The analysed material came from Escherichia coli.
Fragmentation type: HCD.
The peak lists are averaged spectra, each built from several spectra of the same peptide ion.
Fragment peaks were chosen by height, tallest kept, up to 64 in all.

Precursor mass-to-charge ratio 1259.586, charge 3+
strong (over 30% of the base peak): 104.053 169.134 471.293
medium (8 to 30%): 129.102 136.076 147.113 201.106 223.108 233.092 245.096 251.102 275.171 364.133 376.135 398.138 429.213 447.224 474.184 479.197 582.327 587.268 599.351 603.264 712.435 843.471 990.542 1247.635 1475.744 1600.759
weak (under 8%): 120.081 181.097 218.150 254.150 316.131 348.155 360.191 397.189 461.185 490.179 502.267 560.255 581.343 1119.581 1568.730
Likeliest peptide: YSMPVPM(ox)MNIIN(deam)GGEHADNNVDIQEFMIQPVGAK, about even / YSMPVPM(ox)MN(deam)IINGGEHADNNVDIQEFMIQPVGAK, less likely / YSMPVPMM(ox)N(deam)IINGGEHADNNVDIQEFMIQPVGAK, less likely / YSMPVPM(ox)MNIINGGEHADN(deam)NVDIQEFMIQPVGAK, less likely
Identified fragments, taking the likeliest candidate: 104.053 (imm(M)), 120.081 (imm(F)), 129.102 (y1-H2O), 136.076 (imm(Y)), 147.113 (y1), 218.150 (y2), 223.108 (a2), 233.092 (b2-H2O), 245.096 (int. PM(ox)), 251.102 (b2), 254.150 (int. PVG), 275.171 (y3), 316.131 (int. SMP), 364.133 (b3-H2O), 376.135 (int. PM(ox)M), 461.185 (b4-H2O), 471.293 (y5), 479.197 (b4), 490.179 (int. PM(ox)MN), 560.255 (b5-H2O), 582.327 (y6-NH3), 599.351 (y6), 603.264 (int. PM(ox)MNI), 712.435 (y7), 843.471 (y8), 990.542 (y9), 1119.581 (y10), 1247.635 (y11), 1475.744 (y13)